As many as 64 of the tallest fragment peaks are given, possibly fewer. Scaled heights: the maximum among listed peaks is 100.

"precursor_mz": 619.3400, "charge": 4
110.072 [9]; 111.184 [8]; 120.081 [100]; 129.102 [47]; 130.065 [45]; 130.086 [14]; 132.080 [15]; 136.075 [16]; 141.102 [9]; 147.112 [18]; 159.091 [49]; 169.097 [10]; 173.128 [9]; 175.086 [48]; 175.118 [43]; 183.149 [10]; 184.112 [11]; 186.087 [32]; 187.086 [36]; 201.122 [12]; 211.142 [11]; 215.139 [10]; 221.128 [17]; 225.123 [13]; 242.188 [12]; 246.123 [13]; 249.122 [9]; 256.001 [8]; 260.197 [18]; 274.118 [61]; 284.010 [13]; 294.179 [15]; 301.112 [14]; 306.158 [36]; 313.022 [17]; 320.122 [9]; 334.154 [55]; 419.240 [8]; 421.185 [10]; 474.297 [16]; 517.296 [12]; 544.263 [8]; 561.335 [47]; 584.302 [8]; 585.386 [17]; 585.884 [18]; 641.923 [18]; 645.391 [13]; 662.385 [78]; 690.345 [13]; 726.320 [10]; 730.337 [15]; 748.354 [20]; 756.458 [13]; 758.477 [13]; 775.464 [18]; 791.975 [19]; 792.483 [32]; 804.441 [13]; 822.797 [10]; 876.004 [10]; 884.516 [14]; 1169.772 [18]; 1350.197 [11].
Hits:
* FWSWVGQANDIGLLKLKQELK with an M+1 precursor, probability 80%
* FWSWVGQ[+0.9840]ANDIGLLKLKQELK, probability 10%
Deamidation and a 13C precursor both add about 1 Da.
Source protein: Probable threonine protease PRSS50 (PRSS50, Q9UI38) | Taxon: Homo sapiens | Precursor neutral mass: 2473.331 Da (M+1 peak)
Fragment annotation for the leading candidate: imm. F 120.08, y1-H2O+ 129.10, y1-NH3+ 130.09, y1+ 147.11, imm. W 159.09, y2-H2O+ 242.19, y2+ 260.20, int AND 301.11, a2+ 306.16, b2+ 334.15, b3+ 421.19, y4+ 517.30, y10++ 585.39, y10++ iso1 585.88, y11++ 641.92, y5+ 645.39, y13++ 756.46, y6+ 758.48, y14++ 791.98, y14++ iso1 792.48, y16-NH3++ 876.00, y16++ 884.52

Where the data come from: Source species: Homo sapiens. The digestion used trypsin. Fragmentation mode: HCD.